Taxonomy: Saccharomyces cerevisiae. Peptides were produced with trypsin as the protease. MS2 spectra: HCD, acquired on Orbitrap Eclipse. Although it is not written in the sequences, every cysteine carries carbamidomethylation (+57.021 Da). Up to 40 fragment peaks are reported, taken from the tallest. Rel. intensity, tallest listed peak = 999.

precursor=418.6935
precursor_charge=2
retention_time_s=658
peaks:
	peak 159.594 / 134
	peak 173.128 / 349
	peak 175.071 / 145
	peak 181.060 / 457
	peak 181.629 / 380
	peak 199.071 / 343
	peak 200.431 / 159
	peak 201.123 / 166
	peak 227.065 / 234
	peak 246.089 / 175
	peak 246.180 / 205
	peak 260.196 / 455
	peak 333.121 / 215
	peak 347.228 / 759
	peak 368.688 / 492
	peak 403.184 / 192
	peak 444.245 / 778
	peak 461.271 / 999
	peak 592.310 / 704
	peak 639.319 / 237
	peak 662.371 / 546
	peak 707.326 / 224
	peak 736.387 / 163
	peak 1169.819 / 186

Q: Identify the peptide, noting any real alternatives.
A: EDMNSLK
Match confidence: secure, 99%

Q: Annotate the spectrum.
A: 173.128 = int. SL-CO | 201.123 = int. SL | 227.065 = b2-H2O | 246.089 = int. MN | 260.196 = y2 | 333.121 = int. MNS | 347.228 = y3 | 444.245 = y4-NH3 | 461.271 = y4 | 592.310 = y5

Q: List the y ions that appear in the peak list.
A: y2, y3, y4 and y5.

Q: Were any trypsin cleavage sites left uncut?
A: It has none.